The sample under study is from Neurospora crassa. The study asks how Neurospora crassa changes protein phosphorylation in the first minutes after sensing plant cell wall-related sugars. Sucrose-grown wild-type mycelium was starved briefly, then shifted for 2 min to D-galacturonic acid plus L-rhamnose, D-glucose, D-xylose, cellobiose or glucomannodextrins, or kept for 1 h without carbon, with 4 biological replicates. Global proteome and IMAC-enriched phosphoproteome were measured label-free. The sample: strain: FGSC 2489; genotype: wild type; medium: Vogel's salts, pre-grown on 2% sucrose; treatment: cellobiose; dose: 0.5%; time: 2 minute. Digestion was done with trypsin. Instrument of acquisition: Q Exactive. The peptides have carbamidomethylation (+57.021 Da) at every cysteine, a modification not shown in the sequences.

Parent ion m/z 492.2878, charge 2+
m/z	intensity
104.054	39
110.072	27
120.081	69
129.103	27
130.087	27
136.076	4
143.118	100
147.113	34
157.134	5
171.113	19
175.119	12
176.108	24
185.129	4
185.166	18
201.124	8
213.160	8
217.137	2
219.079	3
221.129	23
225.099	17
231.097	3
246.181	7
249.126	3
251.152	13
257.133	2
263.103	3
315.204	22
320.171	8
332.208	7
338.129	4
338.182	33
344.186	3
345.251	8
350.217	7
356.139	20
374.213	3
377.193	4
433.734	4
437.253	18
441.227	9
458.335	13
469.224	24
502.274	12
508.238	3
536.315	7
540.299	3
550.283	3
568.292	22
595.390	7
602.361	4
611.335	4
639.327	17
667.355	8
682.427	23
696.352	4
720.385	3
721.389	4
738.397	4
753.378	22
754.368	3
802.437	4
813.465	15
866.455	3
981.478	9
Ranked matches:
  GLMSHLVVK [0.99]
Calculated monoisotopic mass: 982.5634 Da
Share of listed intensity explained: 63%
Source protein: Thioredoxin reductase (cys-9, P51978)
Location: 220-228
Protein's organism: Neurospora crassa
Precursor neutral mass: 982.561 Da
Order taken from the database: G1-L2
Peak identities:
m/z 147.113: y1 +K
m/z 246.181: y2 +V
m/z 345.251: y3 +V
m/z 458.335: y4 +L
m/z 595.390: y5 +H
m/z 682.427: y6 +S
m/z 813.465: y7 +M
m/z 171.113: b2 +GL
m/z 639.327: b6
m/z 320.171: b6 2+
m/z 738.397: b7 +V
m/z 129.103: y1-H2O
m/z 130.087: y1-NH3
m/z 508.238: b5-H2O
m/z 720.385: b7-H2O
m/z 143.118: a2
m/z 611.335: a6
m/z 185.166: int(LV-CO)
m/z 213.160: int(LV)
m/z 219.079: int(MS)
m/z 225.099: int(SH)
m/z 251.152: int(HL)
m/z 338.129: int(MSH-H2O)
m/z 338.182: int(SHL)
m/z 350.217: int(HLV)
m/z 356.139: int(MSH)
m/z 437.253: int(SHLV)
m/z 469.224: int(LMSH)
m/z 104.054: M immonium
m/z 110.072: H immonium